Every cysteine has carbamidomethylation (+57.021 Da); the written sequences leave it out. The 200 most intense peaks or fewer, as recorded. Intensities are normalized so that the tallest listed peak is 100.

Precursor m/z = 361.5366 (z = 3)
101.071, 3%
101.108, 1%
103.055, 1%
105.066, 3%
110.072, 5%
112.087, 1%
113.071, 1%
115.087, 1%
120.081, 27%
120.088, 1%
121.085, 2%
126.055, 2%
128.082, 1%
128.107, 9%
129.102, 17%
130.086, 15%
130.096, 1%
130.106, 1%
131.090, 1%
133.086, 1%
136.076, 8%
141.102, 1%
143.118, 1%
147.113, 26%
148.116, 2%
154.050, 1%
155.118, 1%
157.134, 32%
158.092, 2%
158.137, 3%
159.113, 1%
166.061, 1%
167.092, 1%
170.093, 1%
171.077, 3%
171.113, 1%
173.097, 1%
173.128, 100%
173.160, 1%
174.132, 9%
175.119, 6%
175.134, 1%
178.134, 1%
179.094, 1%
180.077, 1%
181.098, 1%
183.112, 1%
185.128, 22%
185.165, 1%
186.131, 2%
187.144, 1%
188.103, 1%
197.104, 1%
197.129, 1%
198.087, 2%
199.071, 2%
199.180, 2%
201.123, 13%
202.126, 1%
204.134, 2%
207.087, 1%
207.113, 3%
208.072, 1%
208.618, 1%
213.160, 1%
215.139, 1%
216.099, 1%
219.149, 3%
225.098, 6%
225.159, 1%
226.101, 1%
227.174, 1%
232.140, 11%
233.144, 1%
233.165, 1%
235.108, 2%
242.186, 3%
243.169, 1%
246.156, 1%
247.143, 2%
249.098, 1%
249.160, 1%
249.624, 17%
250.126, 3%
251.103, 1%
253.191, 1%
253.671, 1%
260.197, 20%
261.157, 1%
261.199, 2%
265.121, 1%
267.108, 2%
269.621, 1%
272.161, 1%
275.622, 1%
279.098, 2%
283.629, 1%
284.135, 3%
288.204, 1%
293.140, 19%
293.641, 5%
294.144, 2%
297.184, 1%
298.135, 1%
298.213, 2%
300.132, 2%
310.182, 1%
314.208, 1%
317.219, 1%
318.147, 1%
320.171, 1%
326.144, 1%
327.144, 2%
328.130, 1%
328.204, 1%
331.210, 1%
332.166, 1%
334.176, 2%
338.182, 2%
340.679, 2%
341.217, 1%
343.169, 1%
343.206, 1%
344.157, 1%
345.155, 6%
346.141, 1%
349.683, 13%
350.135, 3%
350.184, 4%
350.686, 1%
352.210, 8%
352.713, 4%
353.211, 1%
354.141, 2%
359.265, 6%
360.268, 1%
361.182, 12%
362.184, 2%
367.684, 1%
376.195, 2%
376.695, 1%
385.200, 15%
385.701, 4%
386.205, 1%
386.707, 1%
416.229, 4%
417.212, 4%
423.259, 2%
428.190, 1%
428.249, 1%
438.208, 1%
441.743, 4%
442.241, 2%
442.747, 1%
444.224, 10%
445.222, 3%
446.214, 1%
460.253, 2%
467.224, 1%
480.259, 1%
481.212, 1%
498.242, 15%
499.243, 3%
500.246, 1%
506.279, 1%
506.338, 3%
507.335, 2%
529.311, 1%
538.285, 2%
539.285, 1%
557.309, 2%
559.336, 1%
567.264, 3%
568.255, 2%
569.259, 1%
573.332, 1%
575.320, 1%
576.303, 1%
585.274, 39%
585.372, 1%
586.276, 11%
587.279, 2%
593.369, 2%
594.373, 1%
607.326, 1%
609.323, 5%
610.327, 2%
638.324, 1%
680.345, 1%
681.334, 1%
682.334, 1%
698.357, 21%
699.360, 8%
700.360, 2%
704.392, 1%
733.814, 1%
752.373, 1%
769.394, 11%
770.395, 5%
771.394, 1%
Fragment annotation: 175.119 y1, 232.140 y2, 181.098 y3²⁺, 498.242 y4, 249.624 y4²⁺, 585.274 y5, 293.140 y5²⁺, 698.357 y6, 349.683 y6²⁺, 769.394 y7, 385.200 y7²⁺, 441.743 y8²⁺, 201.123 b2, 314.208 b3, 158.092 y1-NH3, 343.169 y3-H2O, 344.157 y3-NH3, 481.212 y4-NH3, 567.264 y5-H2O, 284.135 y5-H2O²⁺, 680.345 y6-H2O, 681.334 y6-NH3, 340.679 y6-H2O²⁺, 752.373 y7-NH3, 376.195 y7-H2O²⁺, 183.112 b2-H2O, 173.128 a2, 157.134 internal LA-CO, 185.128 internal LA, 197.104 internal SH-CO, 199.180 internal IL-CO, 207.087 internal SH-H2O, 225.098 internal SH, 227.174 internal IL, 249.098 internal HE-H2O, 267.108 internal HE, 272.161 internal ALS, 298.213 internal ILA, 320.171 internal LSH-H2O, 338.182 internal LSH, 354.141 internal SHE, 467.224 internal LSHE, 110.072 imm(H), 112.087 imm(R-NH3), 158.137 internal LA-CO+i, 174.132 a2+i, 175.134 a2+2i, 186.131 internal LA+i, 202.126 b2+i, 226.101 internal SH+i, 233.144 y2+i, 250.126 y4²⁺+i, 293.641 y5²⁺+i, 294.144 y5²⁺+2i, 350.184 y6²⁺+i, 350.686 y6²⁺+2i, 376.695 y7-H2O²⁺+i, 385.701 y7²⁺+i, 386.205 y7²⁺+2i, 386.707 y7²⁺+3i, 442.241 y8²⁺+i, 442.747 y8²⁺+2i, 499.243 y4+i, 500.246 y4+2i, 586.276 y5+i, 587.279 y5+2i, 682.334 y6-NH3+i, 699.360 y6+i, 700.360 y6+2i, 770.395 y7+i, 771.394 y7+2i
Best candidate: SILALSHEGR, 0.99
Modified residues: none; Monoisotopic mass: 1081.5880 Da; Mass error: -0.0 ppm; Bond coverage: 8 of 9; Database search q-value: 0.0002; Precursor neutral mass: 1081.588 Da; Stretches of unproven order: S1-I2

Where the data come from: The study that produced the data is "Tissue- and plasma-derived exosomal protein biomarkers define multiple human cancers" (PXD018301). Organisms in this study: Homo sapiens and Mus musculus. The study profiles the proteome of exosomes and exomeres from cancer cell lines, tissue explants, plasma and other bodily fluids to find pan-exosome markers and cancer-specific exosomal protein biomarkers. Sample conditions: strain: 4T1 (breast cancer cell line); material: exosomes from cell culture supernatant; extract: sequential ultracentrifugation, tryptic digest. The peptides come from proteins digested with trypsin. Fragmentation type: HCD.